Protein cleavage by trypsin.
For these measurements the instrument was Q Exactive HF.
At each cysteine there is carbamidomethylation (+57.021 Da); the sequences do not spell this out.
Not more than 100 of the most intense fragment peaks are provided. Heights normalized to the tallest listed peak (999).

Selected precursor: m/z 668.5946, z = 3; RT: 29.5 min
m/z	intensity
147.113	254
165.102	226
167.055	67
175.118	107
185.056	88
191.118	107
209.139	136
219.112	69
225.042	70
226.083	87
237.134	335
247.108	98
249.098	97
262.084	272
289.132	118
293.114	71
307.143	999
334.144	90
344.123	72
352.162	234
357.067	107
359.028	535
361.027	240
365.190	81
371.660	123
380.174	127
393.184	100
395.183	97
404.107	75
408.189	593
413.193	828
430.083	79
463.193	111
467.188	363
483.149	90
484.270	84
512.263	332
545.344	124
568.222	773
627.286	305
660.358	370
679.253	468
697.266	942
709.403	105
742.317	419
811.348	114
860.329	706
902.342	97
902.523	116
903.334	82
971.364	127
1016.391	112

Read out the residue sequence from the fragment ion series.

Precursor m/z = 668.5946, charge = 3+, neutral mass = 2002.762 Da.

y series, read from the C-terminus, starting from water plus a proton (19.018):
y1 147.113: +128.095 = K
y2 307.143: +160.030 = C(+57.02)
y3 408.189: +101.046 = T
y4 568.222: +160.033 = C(+57.02)
y5 697.266: +129.044 = E
y6 860.329: +163.063 = Y
MH+ exceeds the last y ion by 1143.44, corresponding to a gap that this step does not resolve

b series, N-terminal end first, starting from the mass of a proton (1.007):
b 413.193: +412.186 = a gap that this step does not resolve
b 512.263: +99.070 = V
b 627.286: +115.023 = D
b 742.317: +115.031 = D
b 902.342: +160.025 = C(+57.02)
b 1016.391: +114.049 = N

b 1016.391 plus y 860.329 differs from the neutral mass plus two protons by 128.06 = Q

These steps get as far as [gap 412.186]VDDCNQYECTCK, leaving the gaps open.

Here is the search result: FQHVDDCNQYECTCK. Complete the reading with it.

- FQH: calculated 412.186, observed 412.186
Peptide mass: 2002.761 Da (calculated).

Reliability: almost certain, 99%
Fragment matches: y2 (307.14), y5 (697.27), b3 (413.19), y4 (568.22), y6 (860.33), y3 (408.19), y5-H2O (679.25), b6 (742.32), HVDD internal (467.19), HV internal (237.13), b4 (512.26), b5 (627.29), CT internal (262.08), y1 (147.11), HVD internal (352.16), HV-CO internal (209.14), y7-NH3 (971.36), b6(2+) (371.66), y2-H2O (289.13), b8 (1016.39), b3-H2O (395.18), b7 (902.34), a4 (484.27), YE internal (293.11)